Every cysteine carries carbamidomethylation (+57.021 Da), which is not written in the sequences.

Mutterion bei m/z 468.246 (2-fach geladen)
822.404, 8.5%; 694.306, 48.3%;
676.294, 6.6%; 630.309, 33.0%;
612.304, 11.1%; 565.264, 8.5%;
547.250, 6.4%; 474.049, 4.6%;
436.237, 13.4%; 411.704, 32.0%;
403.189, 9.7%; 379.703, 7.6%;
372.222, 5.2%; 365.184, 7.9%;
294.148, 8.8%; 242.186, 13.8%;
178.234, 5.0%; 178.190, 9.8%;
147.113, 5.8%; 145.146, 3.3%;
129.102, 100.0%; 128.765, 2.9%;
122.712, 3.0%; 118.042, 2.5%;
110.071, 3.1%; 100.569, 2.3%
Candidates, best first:
  LKEEAAM(+15.99)K (confidence 99%)
Modifications: oxidation on M7; Formula: C39H70N10O14S; Monoisotopic mass: 934.4794 Da; Intensity explained: 83%; Cleavages seen: 6 of 7; Protein: Protein FAM162A (FAM162A, Q96A26); Protein positions: 143-150; Taxon: Homo sapiens; Residues the ladder does not order: E4-A5
Explained peaks: 129.102 [y1-H2O], 694.306 [y6], 630.309 [y6-CH4SO], 411.704 [y7^2], 242.186 [b2], 403.189 [y7-NH3^2], 294.148 [y2], 565.264 [y5], 822.404 [y7], 365.184 [y3], 379.703 [y7-CH4SO^2], 676.294 [y6-H2O], 547.250 [y5-H2O], 147.113 [y1], 372.222 [y4-CH4SO]

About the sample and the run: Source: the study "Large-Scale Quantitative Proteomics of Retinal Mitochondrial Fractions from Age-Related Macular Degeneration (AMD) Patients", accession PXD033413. Organism: Homo sapiens. Recorded for this sample: material: retinal pigment epithelium, organelle-enriched fraction; clinical group: no AMD (Minnesota Grading System stage 1). Digestion enzyme: trypsin. Spectra were acquired on Orbitrap Fusion Lumos.